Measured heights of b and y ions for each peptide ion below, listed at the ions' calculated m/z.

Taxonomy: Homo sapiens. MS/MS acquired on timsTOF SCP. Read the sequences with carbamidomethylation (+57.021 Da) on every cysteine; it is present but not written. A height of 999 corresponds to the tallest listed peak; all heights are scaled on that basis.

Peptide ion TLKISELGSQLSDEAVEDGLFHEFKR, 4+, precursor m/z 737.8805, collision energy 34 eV
215.139	451	b2
303.214	424	y2
336.700	699	b6^2
343.234	495	b3
393.242	601	b7^2
421.753	495	b8^2
450.282	513	y3
456.318	592	b4
465.269	566	b9^2
517.283	707	y8^2
529.298	999	b10^2
543.350	469	b5
574.796	424	y9^2
579.325	557	y4
629.356	451	b12^2
639.317	645	y10^2
672.393	822	b6
686.870	690	b13^2
688.852	513	y11^2
716.384	504	y5
724.370	477	y12^2
785.477	778	b7
786.909	389	b15^2
788.891	310	y13^2
842.498	380	b8
846.405	893	y14^2
863.452	362	y6
889.921	442	y15^2
929.530	407	b9
946.463	248	y16^2
976.536	424	y7
1033.558	371	y8
1057.589	433	b10
1148.585	371	y9
1277.627	407	y10

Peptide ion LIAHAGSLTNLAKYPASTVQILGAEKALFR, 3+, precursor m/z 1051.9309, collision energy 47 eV
435.271	629	y3
506.309	426	y4
546.314	620	b11^2
563.330	314	b6
634.404	83	y5
650.362	268	b7
672.904	999	y12^2
763.446	324	y6
775.938	222	b15^2
864.494	398	b9
891.505	629	y8
905.497	83	b18^2
978.537	102	b10
1004.589	444	y9
1117.673	426	y10

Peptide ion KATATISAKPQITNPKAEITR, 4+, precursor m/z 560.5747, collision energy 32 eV
276.167	322	y2
301.187	364	b3
337.198	719	b7^2
359.216	779	y6^2
372.224	830	b4
389.251	449	y3
407.743	762	y7^2
473.272	390	b5
485.290	550	b10^2
515.288	635	y9^2
518.293	787	y4
549.319	330	b11^2
571.830	161	y10^2
586.356	500	b6
589.330	999	y5
635.859	898	y11^2
656.385	271	b13^2
673.388	186	b7
684.386	559	y12^2
713.407	398	b14^2
717.425	821	y6
744.425	169	b8
748.433	178	y13^2
783.952	677	y14^2
814.478	398	y7
827.468	618	y15^2
872.520	466	b9
884.010	390	y16^2
928.521	330	y8
934.534	432	y17^2
1029.569	542	y9

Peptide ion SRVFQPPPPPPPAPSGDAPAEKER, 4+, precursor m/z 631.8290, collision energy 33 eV
309.672	989	b5^2
358.198	959	b6^2
406.724	791	b7^2
455.251	495	b8^2
486.741	544	y9^2
490.277	425	b4
561.299	475	y4
614.302	811	y12^2
618.336	613	b5
632.336	999	y5
662.828	583	y13^2
711.355	356	y14^2
715.389	504	b6
729.389	406	y6
800.426	465	y7
808.407	228	y16^2
856.934	376	y17^2
972.474	109	y9
1324.649	247	y13

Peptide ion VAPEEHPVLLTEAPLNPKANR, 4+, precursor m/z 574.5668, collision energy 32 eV
289.162	204	y2
293.177	248	y5^2
350.198	317	y6^2
360.199	306	y3
380.685	211	b7^2
406.741	146	y7^2
455.267	510	y8^2
488.294	157	y4
490.785	456	y9^2
526.251	317	b5
555.307	277	y10^2
585.347	999	y5
605.831	211	y11^2
658.348	208	b12^2
662.373	299	y12^2
699.390	321	y6
718.915	226	y13^2
768.449	449	y14^2
812.474	219	y7
816.975	146	y15^2
885.505	222	y16^2
909.526	328	y8
968.531	33	b18^2
980.564	193	y9
1085.599	153	b10
1109.606	109	y10
1210.654	146	y11
1323.738	66	y12

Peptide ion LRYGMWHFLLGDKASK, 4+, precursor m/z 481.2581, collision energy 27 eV
234.145	310	y2
305.182	283	y3
404.202	275	b6^2
416.250	235	y8^2
433.256	44	b3
433.277	338	y4
472.732	338	b7^2
490.277	243	b4
546.266	999	b8^2
548.304	103	y5
602.808	92	b9^2
605.325	279	y6
621.318	470	b5
651.354	458	y11^2
687.861	346	b11^2
718.409	147	y7
745.374	167	b12^2
745.385	362	y13^2
807.397	267	b6
831.493	207	y8
944.456	44	b7

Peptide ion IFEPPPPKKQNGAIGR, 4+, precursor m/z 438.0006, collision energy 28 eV
261.160	510	b2
345.224	303	y3
358.196	222	y7^2
416.262	288	y4
422.243	348	y8^2
473.283	172	y5
486.291	459	y9^2
534.817	565	y10^2
583.344	999	y11^2
584.308	494	b5
587.326	434	y6
631.870	479	y12^2
680.396	202	y13^2
715.385	278	y7
843.480	101	y8
971.574	308	y9
1068.627	282	y10

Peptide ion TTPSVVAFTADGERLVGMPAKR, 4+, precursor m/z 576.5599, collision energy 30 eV
436.263	433	y8^2
471.304	690	y4
578.835	725	y10^2
602.344	124	y5
607.345	911	y11^2
664.859	672	y12^2
700.377	999	y13^2
750.901	521	y14^2
758.434	601	y7
824.435	318	y15^2
851.444	371	b17^2
909.488	380	y17^2

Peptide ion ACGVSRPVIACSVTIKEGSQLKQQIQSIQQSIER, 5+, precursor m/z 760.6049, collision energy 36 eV
232.075	357	b2
289.096	357	b3
304.162	345	y2
380.701	642	y6^2
388.165	595	b4
414.213	613	b8^2
417.246	297	y3
470.755	595	b9^2
504.278	725	y4
506.274	327	b10^2
601.330	202	y10^2
629.805	541	b12^2
631.298	137	b6
632.336	999	y5
728.351	125	b7
729.389	137	y12^2
729.863	274	b14^2
760.395	963	y6
793.436	375	y13^2
827.419	505	b8
850.453	392	b16^2
873.479	363	y7
914.008	399	y15^2
940.503	404	b9
943.485	65	b18^2
960.511	452	y8
986.035	178	y17^2
987.001	208	b19^2
1011.540	172	b10
1050.556	500	y18^2
1051.030	196	b20^2
1088.569	244	y9
1107.572	250	b21^2
1171.620	303	b22^2
1329.712	54	y11
1357.672	113	b13
1458.719	131	b14